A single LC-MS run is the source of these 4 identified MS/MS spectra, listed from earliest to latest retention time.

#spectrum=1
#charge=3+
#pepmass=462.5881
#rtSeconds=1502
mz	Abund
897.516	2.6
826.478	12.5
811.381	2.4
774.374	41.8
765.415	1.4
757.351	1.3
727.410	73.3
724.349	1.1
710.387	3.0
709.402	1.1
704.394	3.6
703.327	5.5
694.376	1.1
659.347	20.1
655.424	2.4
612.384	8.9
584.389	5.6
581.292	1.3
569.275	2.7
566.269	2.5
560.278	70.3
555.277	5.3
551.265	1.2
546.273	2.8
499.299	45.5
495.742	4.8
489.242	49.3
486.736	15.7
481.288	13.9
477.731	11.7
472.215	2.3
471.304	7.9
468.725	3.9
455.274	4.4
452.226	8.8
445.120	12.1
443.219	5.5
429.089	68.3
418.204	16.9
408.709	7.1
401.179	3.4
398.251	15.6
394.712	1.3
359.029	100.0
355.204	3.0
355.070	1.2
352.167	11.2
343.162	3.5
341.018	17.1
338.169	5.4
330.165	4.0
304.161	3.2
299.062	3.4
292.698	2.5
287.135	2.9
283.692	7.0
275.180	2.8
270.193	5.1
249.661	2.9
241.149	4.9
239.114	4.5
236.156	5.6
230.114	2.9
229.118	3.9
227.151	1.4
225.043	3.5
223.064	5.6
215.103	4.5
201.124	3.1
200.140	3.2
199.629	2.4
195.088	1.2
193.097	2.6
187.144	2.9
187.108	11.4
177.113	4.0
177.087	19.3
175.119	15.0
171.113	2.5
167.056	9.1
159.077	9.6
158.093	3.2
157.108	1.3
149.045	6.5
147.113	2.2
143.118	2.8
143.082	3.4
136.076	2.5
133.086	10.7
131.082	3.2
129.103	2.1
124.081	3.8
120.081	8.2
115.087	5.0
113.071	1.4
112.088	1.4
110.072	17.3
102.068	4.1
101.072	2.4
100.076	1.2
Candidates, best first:
1. RLQTIDVAANER (high, 99%)
Calculated mass: 1384.7423 Da
Matched intensity: 51%
Bond coverage: 10 of 11
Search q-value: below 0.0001
Protein match: Protein HflC (hflC1, Q0K970)
Residues: 65-76
Identified fragments:
- y1, 175.119
- y2, 304.161
- y3, 418.204
- y4, 489.242
- y5, 560.278
- y6, 659.347
- y7, 774.374
- b2, 270.193
- b3, 398.251
- b3^2, 199.629
- b4, 499.299
- b5, 612.384
- b6, 727.410
- b7, 826.478
- b8, 897.516
- y1-H2O, 157.108
- y1-NH3, 158.093
- y2-NH3, 287.135
- y3-NH3, 401.179
- y4-NH3, 472.215
- y7-NH3, 757.351
- b4-H2O, 481.288
- b4-H2O^2, 241.149
- b6-H2O, 709.402
- b6-NH3, 710.387
- b6-H2O^2, 355.204
- a4, 471.304
- a5, 584.389
- int(AA-CO), 115.087
- int(AA), 143.082
- int(VA-CO), 143.118
- int(VA), 171.113
- int(DV-CO), 187.108
- int(ID-CO), 201.124
- int(DV), 215.103
- int(ID), 229.118
- int(QT), 230.114
- int(TID), 330.165
- immonium Q, 101.072
- immonium R-NH3, 112.088

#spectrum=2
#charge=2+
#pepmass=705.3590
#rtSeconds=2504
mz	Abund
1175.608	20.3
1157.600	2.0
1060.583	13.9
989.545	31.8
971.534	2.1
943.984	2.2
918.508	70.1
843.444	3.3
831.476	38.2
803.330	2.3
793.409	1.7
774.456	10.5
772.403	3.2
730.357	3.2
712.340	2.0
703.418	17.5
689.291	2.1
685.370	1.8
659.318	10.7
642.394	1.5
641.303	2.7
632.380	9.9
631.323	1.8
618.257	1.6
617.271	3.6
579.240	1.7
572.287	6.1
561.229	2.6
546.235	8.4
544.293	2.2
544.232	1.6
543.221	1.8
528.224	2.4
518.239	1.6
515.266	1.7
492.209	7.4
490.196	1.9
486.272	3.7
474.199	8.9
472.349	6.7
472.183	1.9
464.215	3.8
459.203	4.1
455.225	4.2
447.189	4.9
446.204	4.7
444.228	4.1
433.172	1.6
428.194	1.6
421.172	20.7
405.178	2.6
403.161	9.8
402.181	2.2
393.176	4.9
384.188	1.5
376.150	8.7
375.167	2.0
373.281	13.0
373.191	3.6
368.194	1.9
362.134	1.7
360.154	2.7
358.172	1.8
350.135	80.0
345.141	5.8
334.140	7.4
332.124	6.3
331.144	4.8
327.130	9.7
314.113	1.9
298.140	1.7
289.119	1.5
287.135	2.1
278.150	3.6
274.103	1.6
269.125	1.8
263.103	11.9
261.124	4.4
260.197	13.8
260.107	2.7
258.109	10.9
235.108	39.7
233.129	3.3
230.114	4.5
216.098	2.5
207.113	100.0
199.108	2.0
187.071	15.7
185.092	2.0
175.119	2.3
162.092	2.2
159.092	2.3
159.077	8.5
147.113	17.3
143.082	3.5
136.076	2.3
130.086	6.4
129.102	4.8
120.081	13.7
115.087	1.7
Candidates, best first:
1. SFDAASGAAC[Carbamidomethyl]VIIK (high, 99%)
Calculated mass: 1408.7021 Da
Matched intensity: 82%
Bond coverage: 12 of 13
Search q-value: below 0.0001
Protein match: Bifunctional purine biosynthesis protein PurH (purH, Q0KEC0)
Residues: 271-284
Identified fragments:
- y1, 147.113
- y2, 260.197
- y3, 373.281
- y4, 472.349
- y5, 632.380
- y6, 703.418
- y7, 774.456
- y8, 831.476
- y9, 918.508
- y10, 989.545
- y11, 1060.583
- y12, 1175.608
- b2, 235.108
- b3, 350.135
- b4, 421.172
- b5, 492.209
- b6, 579.240
- y1-H2O, 129.102
- y1-NH3, 130.086
- y10-H2O, 971.534
- y10-H2O^2, 486.272
- y12-H2O, 1157.600
- b3-H2O, 332.124
- b4-H2O, 403.161
- b5-H2O, 474.199
- b6-H2O, 561.229
- b7-H2O, 618.257
- b8-H2O, 689.291
- a2, 207.113
- a4, 393.176
- a5, 464.215
- int(AA-CO), 115.087
- int(AA), 143.082
- int(AS), 159.077
- int(DA), 187.071
- int(ASG), 216.098
- int(AAS), 230.114
- int(DAA), 258.109
- int(C[Carbamidomethyl]V), 260.107
- int(FD), 263.103
- int(AASG), 287.135
- int(AC[Carbamidomethyl]V), 331.144
- int(FDA), 334.140
- int(DAAS), 345.141
- int(C[Carbamidomethyl]VI), 373.191
- int(AAC[Carbamidomethyl]V), 402.181
- int(FDAA), 405.178
- int(AC[Carbamidomethyl]VI), 444.228
- immonium F, 120.081

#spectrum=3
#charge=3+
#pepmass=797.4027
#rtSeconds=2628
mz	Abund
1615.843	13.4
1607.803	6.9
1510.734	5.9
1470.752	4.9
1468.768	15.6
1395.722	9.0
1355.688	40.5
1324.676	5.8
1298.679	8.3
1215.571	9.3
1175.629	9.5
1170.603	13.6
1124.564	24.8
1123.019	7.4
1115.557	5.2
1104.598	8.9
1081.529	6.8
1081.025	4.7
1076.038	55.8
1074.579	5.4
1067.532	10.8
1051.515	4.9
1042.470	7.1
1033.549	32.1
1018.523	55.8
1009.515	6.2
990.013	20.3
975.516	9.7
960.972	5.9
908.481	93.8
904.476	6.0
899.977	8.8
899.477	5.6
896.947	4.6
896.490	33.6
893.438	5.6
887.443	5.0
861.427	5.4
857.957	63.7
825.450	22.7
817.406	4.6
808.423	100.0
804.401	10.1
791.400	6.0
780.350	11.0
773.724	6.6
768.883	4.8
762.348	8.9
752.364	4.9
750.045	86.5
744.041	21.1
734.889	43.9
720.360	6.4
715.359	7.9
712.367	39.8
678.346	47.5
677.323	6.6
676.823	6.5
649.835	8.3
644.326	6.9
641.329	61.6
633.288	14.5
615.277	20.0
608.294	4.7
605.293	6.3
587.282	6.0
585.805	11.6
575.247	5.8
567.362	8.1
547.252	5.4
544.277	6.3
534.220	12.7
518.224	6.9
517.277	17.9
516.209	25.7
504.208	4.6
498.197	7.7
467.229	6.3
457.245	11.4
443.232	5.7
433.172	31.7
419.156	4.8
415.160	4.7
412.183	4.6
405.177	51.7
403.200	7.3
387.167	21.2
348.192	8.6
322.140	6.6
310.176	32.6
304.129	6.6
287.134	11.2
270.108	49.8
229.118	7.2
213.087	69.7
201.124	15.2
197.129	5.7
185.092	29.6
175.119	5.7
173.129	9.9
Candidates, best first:
1. AAPDGYTVFIGGAHHAIAPSFYK (high, 99%)
Calculated mass: 2389.1855 Da
Matched intensity: 74%
Bond coverage: 20 of 22
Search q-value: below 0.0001
Protein match: Probable extra-cytoplasmic solute receptor (H16_A2980, Q0K7G5)
Residues: 96-118
Identified fragments:
- y2, 310.176
- y3, 457.245
- y4, 544.277
- y5, 641.329
- y6, 712.367
- y7, 825.450
- y8, 896.490
- y9, 1033.549
- y9^2, 517.277
- y10, 1170.603
- y10^2, 585.805
- y12^2, 649.835
- y13, 1355.688
- y13^2, 678.346
- y14, 1468.768
- y14^2, 734.889
- y15, 1615.843
- y15^2, 808.423
- y16^2, 857.957
- y17^2, 908.481
- y18^2, 990.013
- y19^2, 1018.523
- y20^2, 1076.038
- y21^2, 1124.564
- y21^3, 750.045
- y22^3, 773.724
- b5, 412.183
- b6, 575.247
- y17-H2O^2, 899.477
- y19-H2O^2, 1009.515
- y20-NH3^2, 1067.532
- y21-H2O^2, 1115.557
- a6, 547.252
- parent-H2O^3, 791.400
- int(TV-CO), 173.129
- int(PS), 185.092
- int(TV), 201.124
- int(PD), 213.087
- int(PDG), 270.108
- int(GYT-H2O), 304.129
- int(GYT), 322.140
- int(TVF), 348.192
- int(APSF), 403.200
- int(PDGY), 433.172
- int(PDGYT), 534.220
- int(PDGYTV), 633.288
- y17-H2O^2 13C, 899.977

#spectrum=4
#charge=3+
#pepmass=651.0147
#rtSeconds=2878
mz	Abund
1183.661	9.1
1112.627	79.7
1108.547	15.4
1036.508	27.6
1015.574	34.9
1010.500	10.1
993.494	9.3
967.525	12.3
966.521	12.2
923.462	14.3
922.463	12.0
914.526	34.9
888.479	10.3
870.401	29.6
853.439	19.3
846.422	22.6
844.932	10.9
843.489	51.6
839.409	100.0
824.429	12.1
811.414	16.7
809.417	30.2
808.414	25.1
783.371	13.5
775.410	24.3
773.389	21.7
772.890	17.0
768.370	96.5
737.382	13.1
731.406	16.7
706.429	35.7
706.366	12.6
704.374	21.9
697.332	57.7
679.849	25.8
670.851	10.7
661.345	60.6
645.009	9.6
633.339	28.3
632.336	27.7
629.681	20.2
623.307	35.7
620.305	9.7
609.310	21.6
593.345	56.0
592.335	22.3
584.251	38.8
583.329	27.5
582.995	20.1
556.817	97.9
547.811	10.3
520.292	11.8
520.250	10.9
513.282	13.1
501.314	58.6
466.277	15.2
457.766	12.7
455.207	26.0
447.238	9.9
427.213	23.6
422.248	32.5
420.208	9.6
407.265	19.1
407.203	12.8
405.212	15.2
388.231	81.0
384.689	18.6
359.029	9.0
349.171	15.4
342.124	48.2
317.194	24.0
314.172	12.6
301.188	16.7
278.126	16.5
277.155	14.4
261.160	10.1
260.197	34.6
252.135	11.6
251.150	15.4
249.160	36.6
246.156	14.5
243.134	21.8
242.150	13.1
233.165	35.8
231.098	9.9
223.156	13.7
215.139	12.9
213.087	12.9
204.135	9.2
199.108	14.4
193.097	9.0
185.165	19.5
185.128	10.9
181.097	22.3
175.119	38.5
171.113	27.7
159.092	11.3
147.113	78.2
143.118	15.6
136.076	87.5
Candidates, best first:
1. M[Oxidation]GHIELAAPTAHIWFLK (high, 99%)
Calculated mass: 1950.0186 Da
Matched intensity: 64%
Bond coverage: 15 of 16
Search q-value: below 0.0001
Protein match: DNA-directed RNA polymerase subunit beta' (rpoC, Q0K607)
Residues: 102-118
Identified fragments:
- y1, 147.113
- y2, 260.197
- y3, 407.265
- y3^2, 204.135
- y4, 593.345
- y5, 706.429
- y6, 843.489
- y6^2, 422.248
- y7, 914.526
- y7^2, 457.766
- y8, 1015.574
- y9, 1112.627
- y9^2, 556.817
- y10, 1183.661
- y10^2, 592.335
- y15^3, 582.995
- b3, 342.124
- b4, 455.207
- b5, 584.251
- b6, 697.332
- b6^2, 349.171
- b7, 768.370
- b7^2, 384.689
- b8, 839.409
- b8^2, 420.208
- b11, 1108.547
- b12^2, 623.307
- b13^2, 679.849
- b14^2, 772.890
- b15^2, 846.422
- y9-H2O^2, 547.811
- y10-H2O^2, 583.329
- b3-CH4SO, 278.126
- b5-CH4SO, 520.250
- b6-CH4SO, 633.339
- b7-CH4SO, 704.374
- b8-CH4SO, 775.410
- a4, 427.213
- a8, 811.414
- parent-CH4SO^3, 629.681
- parent-H2O^3, 645.009
- int(PT-CO), 171.113
- int(PT-H2O), 181.097
- int(LA), 185.128
- int(PT), 199.108
- int(IE-CO), 215.139
- int(HI-CO), 223.156
- int(FL-CO), 233.165
- int(IE), 243.134
- int(HI), 251.150
- int(FL), 261.160
- int(ELA), 314.172
- int(PTAH), 407.203
- int(IWF), 447.238
- int(PTAHI), 520.292
- int(PTAHIW), 706.366
- immonium W, 159.092
- b14^2 13C, 773.389
Likely also present: YLQGFGGDTSNFC[Carbamidomethyl]IAAAR (3+, m/z 649.97): y1 175.119, y2 246.156, b2 277.155, y3 317.194, y4 388.231, b3 405.212, y5 501.314, y6 661.345, y7 808.414, y8 922.463

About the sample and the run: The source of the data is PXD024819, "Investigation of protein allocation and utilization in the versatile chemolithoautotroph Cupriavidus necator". The sample material stems from Cupriavidus necator H16. Sample details: strain: H16 (DSM 428); genome: GCA_000009285.2; material: whole cells; setting: chemostat steady state; medium: minimal medium, ammonium limitation (fructose carbon source); dilution rate: 0.25 per hour. The digest was prepared with trypsin. Which instrument and fragmentation? Q Exactive HF and HCD.